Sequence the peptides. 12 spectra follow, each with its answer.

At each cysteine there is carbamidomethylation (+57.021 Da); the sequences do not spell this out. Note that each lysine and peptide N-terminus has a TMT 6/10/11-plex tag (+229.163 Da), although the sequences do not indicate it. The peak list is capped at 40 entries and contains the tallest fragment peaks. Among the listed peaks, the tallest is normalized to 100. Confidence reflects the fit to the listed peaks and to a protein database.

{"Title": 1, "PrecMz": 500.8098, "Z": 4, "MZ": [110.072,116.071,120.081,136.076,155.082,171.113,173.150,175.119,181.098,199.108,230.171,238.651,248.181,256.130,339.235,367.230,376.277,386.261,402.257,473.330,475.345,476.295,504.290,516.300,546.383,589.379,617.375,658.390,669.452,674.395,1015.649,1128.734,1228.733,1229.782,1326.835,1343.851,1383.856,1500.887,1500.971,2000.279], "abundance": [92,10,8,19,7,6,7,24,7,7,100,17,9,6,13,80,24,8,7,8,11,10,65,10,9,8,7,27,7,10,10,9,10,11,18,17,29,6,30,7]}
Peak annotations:
m/z 110.072: imm. H
m/z 155.082: int(GP)
m/z 171.113: int(LG)
m/z 175.119: y1
m/z 181.098: int(PT-H2O)
m/z 199.108: int(PT)
m/z 230.171: tag ion
m/z 256.130: int(GPT)
m/z 339.235: a1
m/z 367.230: b1
m/z 476.295: a2
m/z 504.290: b2
m/z 589.379: a3
m/z 617.375: b3
m/z 658.390: y6
m/z 669.452: int(PTLK)
m/z 674.395: b4
m/z 1015.649: y7
m/z 1128.734: y8
m/z 1229.782: y9
m/z 1326.835: y10
m/z 1383.856: y11
Suggested sequence: HHLGPTLKPTLATR (very strong)
Matched intensity: 72%

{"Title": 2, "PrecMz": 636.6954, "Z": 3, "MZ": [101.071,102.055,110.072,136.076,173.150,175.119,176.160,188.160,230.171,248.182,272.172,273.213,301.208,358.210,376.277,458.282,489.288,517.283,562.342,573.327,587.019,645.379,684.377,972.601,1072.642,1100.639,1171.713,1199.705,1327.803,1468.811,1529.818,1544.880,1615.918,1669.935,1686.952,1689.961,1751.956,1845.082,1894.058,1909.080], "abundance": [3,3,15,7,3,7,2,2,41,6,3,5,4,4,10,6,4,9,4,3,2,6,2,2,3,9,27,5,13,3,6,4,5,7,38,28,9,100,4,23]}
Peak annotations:
m/z 102.055: imm. E
m/z 230.171: tag ion
m/z 273.213: a1
m/z 301.208: b1
m/z 376.277: y1
m/z 489.288: a3
m/z 517.283: b3
m/z 562.342: y3
m/z 645.379: y4-CH4SO
m/z 1072.642: a6
m/z 1100.639: b6
m/z 1171.713: a7
m/z 1199.705: b7
m/z 1327.803: y8-CH4SO
m/z 1468.811: b10-CH4SO
Suggested sequence: ASEPKEVM(ox)GEK (strong)
Matched intensity: 33%

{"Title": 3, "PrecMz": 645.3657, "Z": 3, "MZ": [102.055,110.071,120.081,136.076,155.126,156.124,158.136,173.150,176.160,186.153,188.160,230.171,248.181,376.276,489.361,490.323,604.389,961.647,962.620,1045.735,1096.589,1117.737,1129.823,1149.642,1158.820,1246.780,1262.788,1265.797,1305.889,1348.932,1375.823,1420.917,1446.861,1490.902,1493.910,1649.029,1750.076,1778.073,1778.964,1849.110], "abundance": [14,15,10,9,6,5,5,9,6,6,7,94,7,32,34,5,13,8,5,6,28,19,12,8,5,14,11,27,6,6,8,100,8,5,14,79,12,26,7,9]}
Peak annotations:
m/z 120.081: imm. F
m/z 136.076: imm. Y
m/z 230.171: tag ion
m/z 376.276: y1
m/z 489.361: y2
m/z 1096.589: b5
Suggested sequence: CKSFDWYLK (strong)
Matched intensity: 30%

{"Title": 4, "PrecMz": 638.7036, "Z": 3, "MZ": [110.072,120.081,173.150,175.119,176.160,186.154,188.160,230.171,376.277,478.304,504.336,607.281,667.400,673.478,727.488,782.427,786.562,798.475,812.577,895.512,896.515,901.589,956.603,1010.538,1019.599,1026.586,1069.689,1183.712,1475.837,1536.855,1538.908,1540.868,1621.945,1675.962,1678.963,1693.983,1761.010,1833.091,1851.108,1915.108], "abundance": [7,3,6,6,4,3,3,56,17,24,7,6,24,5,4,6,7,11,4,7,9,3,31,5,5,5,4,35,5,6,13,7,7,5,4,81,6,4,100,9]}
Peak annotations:
m/z 230.171: tag ion
m/z 376.277: y1
m/z 504.336: y2
m/z 667.400: y3
m/z 727.488: b3-CH4SO
m/z 782.427: y4
m/z 895.512: y5
m/z 1010.538: y6
m/z 1019.599: b5
m/z 1183.712: b7-CH4SO
Suggested sequence: M(ox)GKIDIDYQK (strong)
Matched intensity: 30%

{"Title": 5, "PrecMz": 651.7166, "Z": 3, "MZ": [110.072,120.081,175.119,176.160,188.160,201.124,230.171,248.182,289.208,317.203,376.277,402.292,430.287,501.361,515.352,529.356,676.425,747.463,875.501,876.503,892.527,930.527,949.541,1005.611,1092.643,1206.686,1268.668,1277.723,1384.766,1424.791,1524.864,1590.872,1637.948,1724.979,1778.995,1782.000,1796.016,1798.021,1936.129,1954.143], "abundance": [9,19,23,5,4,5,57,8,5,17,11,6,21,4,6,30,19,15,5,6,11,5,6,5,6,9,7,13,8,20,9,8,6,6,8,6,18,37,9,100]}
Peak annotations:
m/z 120.081: imm. F
m/z 175.119: y1
m/z 201.124: int(SI)
m/z 230.171: tag ion
m/z 289.208: a1
m/z 317.203: b1
m/z 402.292: a2
m/z 430.287: b2
m/z 501.361: a3
m/z 515.352: y2-NH3
m/z 529.356: b3
m/z 676.425: b4
m/z 747.463: b5
m/z 875.501: y5-NH3
m/z 876.503: y5-NH3 M+1
m/z 892.527: y5
m/z 930.527: b7-H2O
m/z 1005.611: y6
m/z 1092.643: y7
m/z 1206.686: y8
m/z 1277.723: y9
m/z 1424.791: y10
Suggested sequence: SLVFANSISCIKR (very strong)
Matched intensity: 53%

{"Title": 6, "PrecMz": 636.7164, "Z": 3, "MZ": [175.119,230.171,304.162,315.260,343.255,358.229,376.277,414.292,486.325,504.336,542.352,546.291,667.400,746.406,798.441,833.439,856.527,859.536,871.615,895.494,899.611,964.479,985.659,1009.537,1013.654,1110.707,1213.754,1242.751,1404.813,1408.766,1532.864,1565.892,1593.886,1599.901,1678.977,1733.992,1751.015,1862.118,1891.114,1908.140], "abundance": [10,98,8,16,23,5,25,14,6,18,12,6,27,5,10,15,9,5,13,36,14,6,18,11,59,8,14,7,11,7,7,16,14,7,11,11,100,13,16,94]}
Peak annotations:
m/z 230.171: tag ion
m/z 315.260: a1
m/z 343.255: b1
m/z 376.277: y1
m/z 414.292: b2
m/z 486.325: y2-H2O
m/z 504.336: y2
m/z 542.352: b3
m/z 667.400: y3
m/z 798.441: y4
m/z 871.615: a4
m/z 895.494: y5
m/z 899.611: b4
m/z 985.659: a5
m/z 1009.537: y6
m/z 1013.654: b5
m/z 1110.707: b6
m/z 1404.813: b8
m/z 1532.864: b9
m/z 1565.892: y9
m/z 1908.140: p
Suggested sequence: LAQKNPMYQK (very strong)
Matched intensity: 67%

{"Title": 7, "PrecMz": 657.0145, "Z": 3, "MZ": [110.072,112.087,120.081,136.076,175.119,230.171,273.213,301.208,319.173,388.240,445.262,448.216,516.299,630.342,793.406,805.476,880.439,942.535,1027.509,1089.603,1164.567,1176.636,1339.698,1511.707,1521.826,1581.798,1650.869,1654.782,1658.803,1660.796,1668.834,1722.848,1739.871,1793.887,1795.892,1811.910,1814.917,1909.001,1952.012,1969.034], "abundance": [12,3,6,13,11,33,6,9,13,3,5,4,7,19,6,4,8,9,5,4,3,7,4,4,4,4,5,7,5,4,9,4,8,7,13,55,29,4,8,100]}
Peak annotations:
m/z 110.072: imm. H
m/z 112.087: imm. R-NH3
m/z 120.081: imm. F
m/z 136.076: imm. Y
m/z 175.119: y1
m/z 230.171: tag ion
m/z 273.213: a1
m/z 301.208: b1
m/z 319.173: y3
m/z 388.240: b2
m/z 445.262: b3
m/z 448.216: y4
m/z 516.299: b4
m/z 630.342: b5
m/z 793.406: b6
m/z 805.476: y5
m/z 880.439: b7
m/z 942.535: y6
m/z 1027.509: b8
m/z 1089.603: y7
m/z 1164.567: b9
m/z 1176.636: y8
m/z 1339.698: y9
m/z 1521.826: b10
m/z 1581.798: y12
m/z 1650.869: b11
m/z 1668.834: y13
m/z 1969.034: p
Suggested sequence: ASGANYSFHKESGR (very strong)
Matched intensity: 68%

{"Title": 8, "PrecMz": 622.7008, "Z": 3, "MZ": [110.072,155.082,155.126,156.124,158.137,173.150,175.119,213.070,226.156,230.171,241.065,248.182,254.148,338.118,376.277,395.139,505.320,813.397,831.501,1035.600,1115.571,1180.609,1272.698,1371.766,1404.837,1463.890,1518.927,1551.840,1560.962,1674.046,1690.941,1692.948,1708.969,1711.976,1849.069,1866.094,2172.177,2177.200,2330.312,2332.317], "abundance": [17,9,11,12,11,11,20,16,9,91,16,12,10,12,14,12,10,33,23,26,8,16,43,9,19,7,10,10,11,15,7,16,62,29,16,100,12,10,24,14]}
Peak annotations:
m/z 175.119: y1
m/z 230.171: tag ion
m/z 831.501: b3
m/z 1035.600: y6
m/z 1463.890: b6
m/z 1866.094: p
Suggested sequence: EKDQFKMPR (strong)
Matched intensity: 33%

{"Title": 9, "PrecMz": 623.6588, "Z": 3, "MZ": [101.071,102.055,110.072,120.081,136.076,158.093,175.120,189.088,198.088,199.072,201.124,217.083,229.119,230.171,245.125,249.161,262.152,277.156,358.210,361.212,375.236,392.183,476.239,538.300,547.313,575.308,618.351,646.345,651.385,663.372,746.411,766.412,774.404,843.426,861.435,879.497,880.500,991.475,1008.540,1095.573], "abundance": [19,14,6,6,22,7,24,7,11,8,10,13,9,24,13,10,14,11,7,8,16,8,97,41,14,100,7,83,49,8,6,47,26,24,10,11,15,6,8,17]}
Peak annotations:
m/z 101.071: imm. Q
m/z 102.055: imm. E
m/z 136.076: imm. Y
m/z 158.093: y1-NH3
m/z 175.120: y1
m/z 189.088: int(SE-CO)
m/z 199.072: int(SE-H2O)
m/z 201.124: int(LS)
m/z 217.083: int(SE)
m/z 229.119: int(LD)
m/z 230.171: tag ion
m/z 245.125: y2-NH3
m/z 249.161: int(IY-CO)
m/z 262.152: y2
m/z 277.156: int(IY)
m/z 358.210: y3-NH3
m/z 361.212: b1
m/z 375.236: y3
m/z 392.183: int(DIY)
m/z 476.239: b2
m/z 538.300: y4
m/z 547.313: a3
m/z 575.308: b3
m/z 618.351: a4
m/z 646.345: b4
m/z 651.385: y5
m/z 746.411: a5
m/z 766.412: y6
m/z 774.404: b5
m/z 843.426: b6-H2O
m/z 861.435: b6
m/z 879.497: y7
m/z 1008.540: y8
m/z 1095.573: y9
Suggested sequence: MDVAQSELDIYLSR (very strong)
Matched intensity: 94%

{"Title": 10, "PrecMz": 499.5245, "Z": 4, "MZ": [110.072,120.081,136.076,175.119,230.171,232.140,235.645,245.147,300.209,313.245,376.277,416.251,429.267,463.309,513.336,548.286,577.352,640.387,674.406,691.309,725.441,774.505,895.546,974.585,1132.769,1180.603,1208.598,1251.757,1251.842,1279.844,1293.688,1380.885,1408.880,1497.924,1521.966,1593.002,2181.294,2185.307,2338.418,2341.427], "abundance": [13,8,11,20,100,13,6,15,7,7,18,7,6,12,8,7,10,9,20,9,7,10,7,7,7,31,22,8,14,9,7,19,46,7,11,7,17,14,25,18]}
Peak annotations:
m/z 230.171: tag ion
m/z 376.277: y1
m/z 416.251: b1
m/z 463.309: y2
m/z 548.286: a2
m/z 577.352: y3
m/z 674.406: y4
m/z 691.309: b3
m/z 1180.603: a5
m/z 1208.598: b5
Suggested sequence: WCDCKLPNSK (very strong)
Matched intensity: 39%

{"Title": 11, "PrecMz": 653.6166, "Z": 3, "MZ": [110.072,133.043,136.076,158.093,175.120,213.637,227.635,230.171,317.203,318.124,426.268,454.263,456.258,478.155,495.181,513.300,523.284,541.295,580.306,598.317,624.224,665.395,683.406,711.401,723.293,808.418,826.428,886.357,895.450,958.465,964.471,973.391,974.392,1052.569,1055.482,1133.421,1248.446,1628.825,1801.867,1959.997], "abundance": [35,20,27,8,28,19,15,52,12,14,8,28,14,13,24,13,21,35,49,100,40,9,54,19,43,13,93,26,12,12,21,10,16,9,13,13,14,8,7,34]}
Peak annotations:
m/z 110.072: imm. H
m/z 133.043: imm. C(cam)
m/z 136.076: imm. Y
m/z 158.093: y1-NH3
m/z 175.120: y1
m/z 227.635: b2^2
m/z 230.171: tag ion
m/z 317.203: b1
m/z 318.124: y2-NH3
m/z 426.268: a2
m/z 454.263: b2
m/z 478.155: y3-NH3
m/z 495.181: y3
m/z 513.300: a3
m/z 523.284: b3-H2O
m/z 541.295: b3
m/z 580.306: b4-H2O
m/z 598.317: b4
m/z 624.224: y4
m/z 683.406: a5
m/z 711.401: b5
m/z 723.293: y5
m/z 808.418: b6-H2O
m/z 826.428: b6
m/z 886.357: y6
m/z 973.391: y7
m/z 1055.482: b8-H2O
m/z 1133.421: y8
m/z 1248.446: y9
Suggested sequence: SHSGIDCSYVECCR (very strong)
Matched intensity: 84%

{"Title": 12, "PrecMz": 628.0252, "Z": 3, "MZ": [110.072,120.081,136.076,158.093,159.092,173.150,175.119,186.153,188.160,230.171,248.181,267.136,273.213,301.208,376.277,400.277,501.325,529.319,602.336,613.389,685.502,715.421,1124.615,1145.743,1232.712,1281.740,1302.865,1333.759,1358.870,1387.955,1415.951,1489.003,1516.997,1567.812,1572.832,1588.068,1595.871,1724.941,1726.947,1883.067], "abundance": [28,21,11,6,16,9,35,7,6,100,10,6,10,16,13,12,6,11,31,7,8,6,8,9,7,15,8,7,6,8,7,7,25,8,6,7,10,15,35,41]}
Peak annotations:
m/z 120.081: imm. F
m/z 158.093: y1-NH3
m/z 175.119: y1
m/z 230.171: tag ion
m/z 273.213: a1
m/z 301.208: b1
m/z 400.277: b2
m/z 602.336: b4
m/z 715.421: b5
m/z 1232.712: b7
m/z 1333.759: b8
Suggested sequence: AVSDICKTFNIR (very strong)
Matched intensity: 42%

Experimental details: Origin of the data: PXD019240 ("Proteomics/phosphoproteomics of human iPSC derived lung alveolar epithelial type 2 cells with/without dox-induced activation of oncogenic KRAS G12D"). The specimen is from Homo sapiens. The digest was prepared with trypsin. Analysis was carried out on Q Exactive HF-X. These are deconvoluted peaks, so an ion of higher charge, the precursor included, can appear at its 1+ m/z.